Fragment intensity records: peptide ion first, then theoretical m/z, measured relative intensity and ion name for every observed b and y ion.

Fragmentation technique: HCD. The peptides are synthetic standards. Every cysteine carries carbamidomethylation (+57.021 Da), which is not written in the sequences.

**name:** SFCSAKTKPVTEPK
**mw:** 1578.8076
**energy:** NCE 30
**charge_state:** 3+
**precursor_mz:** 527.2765
M/Z,I(rel) %,annotation
673.361,100,y12^2
244.166,39,y2
670.377,29,y6
593.346,25,y11^2
335.692,22,y6^2
235.108,16,b2
668.832,9,b12^2
147.113,8,y1
187.108,7,y3^2
474.256,7,y4
910.445,5,b8
746.895,5,y13^2
395.138,5,b3
782.350,5,b7
549.830,4,y10^2
573.324,3,y5
455.726,3,b8^2
504.253,3,b9^2
899.520,2,y8
717.358,2,b13^2
798.472,2,y7
399.740,1,y7^2
END

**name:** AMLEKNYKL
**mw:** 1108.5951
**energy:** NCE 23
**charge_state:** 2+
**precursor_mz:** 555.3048
M/Z,I(rel) %,annotation
907.525,100,y7
454.266,92,y7^2
203.085,91,b2
489.758,79,b8^2
794.441,63,y6
850.413,58,b7
519.786,51,y8^2
316.169,30,b3
665.398,25,y5
445.212,20,b4
260.197,20,y2
537.303,18,y4
978.508,14,b8
132.102,9,y1
687.349,8,b6
397.724,6,y6^2
END

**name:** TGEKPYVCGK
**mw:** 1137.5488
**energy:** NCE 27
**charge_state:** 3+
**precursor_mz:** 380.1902
M/Z,I(rel) %,annotation
723.349,100,y6
519.258,88,y9^2
364.165,36,y3
426.226,25,y7^2
463.233,15,y4
159.076,14,b2
626.297,11,y5
204.134,11,y2
362.178,11,y6^2
676.330,6,b6
147.113,6,y1
851.444,5,y7
490.747,5,y8^2
416.214,2,b4
288.119,1,b3
232.120,1,y4^2
END

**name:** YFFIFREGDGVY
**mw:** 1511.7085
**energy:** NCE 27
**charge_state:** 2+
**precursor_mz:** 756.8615
M/Z,I(rel) %,annotation
1202.584,100,y10
311.139,78,b2
942.432,71,y8
1055.516,52,y9
1232.573,45,b10
458.207,42,b3
182.081,35,y1
1331.642,26,b11
795.363,17,y7
874.461,12,b6
1349.652,9,y11
1060.525,9,b8
281.150,8,y2
1175.552,7,b9
571.292,6,b4
1003.504,5,b7
616.790,5,b10^2
718.360,4,b5
666.325,3,b11^2
END